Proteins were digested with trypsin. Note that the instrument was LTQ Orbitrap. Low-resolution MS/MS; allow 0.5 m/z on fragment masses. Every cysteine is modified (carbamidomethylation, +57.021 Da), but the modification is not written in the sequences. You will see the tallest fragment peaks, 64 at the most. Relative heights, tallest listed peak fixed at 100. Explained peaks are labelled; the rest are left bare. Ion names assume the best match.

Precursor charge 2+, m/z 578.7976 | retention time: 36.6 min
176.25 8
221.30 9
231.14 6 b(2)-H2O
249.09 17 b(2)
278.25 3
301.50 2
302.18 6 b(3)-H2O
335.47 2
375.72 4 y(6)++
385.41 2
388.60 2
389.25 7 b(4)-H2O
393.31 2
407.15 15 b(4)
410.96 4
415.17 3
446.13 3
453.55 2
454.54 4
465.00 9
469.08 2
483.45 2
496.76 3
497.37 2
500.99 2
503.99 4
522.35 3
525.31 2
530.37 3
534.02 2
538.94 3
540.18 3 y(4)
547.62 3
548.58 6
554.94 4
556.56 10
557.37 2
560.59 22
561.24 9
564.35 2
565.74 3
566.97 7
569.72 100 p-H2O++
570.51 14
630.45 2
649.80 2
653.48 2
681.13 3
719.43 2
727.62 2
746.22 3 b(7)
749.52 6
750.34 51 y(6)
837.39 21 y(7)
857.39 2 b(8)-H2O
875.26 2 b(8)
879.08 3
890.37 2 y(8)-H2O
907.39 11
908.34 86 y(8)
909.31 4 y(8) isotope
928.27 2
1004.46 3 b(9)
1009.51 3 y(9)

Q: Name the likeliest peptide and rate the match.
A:
* FTASPLEEEK[+6.0201]	secure, 99%

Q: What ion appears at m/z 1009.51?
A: The m/z 1009.51 peak is y(9), meaning the last 9 residues (TASPLEEEK), charge 1+.

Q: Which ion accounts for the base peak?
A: That's p-H2O++ at m/z 569.72, in other words the whole peptide after loss of water.

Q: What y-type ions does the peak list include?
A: y4, y6, y7, y8 and y9.